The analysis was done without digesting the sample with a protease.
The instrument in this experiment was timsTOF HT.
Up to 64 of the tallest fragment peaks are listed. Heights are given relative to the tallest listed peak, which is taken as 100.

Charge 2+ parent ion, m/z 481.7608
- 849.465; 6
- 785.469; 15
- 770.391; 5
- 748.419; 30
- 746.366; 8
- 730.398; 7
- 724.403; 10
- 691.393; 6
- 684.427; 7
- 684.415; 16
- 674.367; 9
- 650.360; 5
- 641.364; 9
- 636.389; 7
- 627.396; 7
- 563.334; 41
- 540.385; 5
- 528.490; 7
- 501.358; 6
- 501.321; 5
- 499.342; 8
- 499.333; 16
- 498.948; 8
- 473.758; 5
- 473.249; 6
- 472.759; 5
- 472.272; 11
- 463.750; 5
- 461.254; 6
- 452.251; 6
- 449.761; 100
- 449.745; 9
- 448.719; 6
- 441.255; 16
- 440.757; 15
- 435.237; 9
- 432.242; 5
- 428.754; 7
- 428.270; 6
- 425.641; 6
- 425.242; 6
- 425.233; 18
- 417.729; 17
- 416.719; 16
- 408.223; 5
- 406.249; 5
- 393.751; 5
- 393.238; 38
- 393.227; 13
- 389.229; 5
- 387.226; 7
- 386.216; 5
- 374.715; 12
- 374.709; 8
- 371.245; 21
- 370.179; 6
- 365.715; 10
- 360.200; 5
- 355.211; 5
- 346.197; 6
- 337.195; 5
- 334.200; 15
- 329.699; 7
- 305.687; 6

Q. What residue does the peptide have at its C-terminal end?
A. Arginine, written R.

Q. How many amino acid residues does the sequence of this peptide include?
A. 8 amino acid residues.

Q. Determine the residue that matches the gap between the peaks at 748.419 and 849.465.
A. Observed difference: 101.046. Matching residue: threonine (T). Residue mass: 101.048.

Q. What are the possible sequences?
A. (ac)-ATGQKLM(ox)R 99%

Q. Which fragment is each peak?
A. 346.197 y5++, 374.709 y6++, 393.238 y7-CH4SO++, 416.719 y7-NH3++, 425.233 y7++, 435.237 y3, 449.761 precursor-CH4SO++, 472.759 precursor-H2O++, 473.249 precursor-NH3++, 499.333 y4-CH4SO, 563.334 y4, 627.396 y5-CH4SO, 641.364 b6, 674.367 y5-NH3, 684.415 y6-CH4SO, 691.393 y5, 724.403 b7-CH4SO, 748.419 y6, 770.391 b7-H2O, 849.465 y7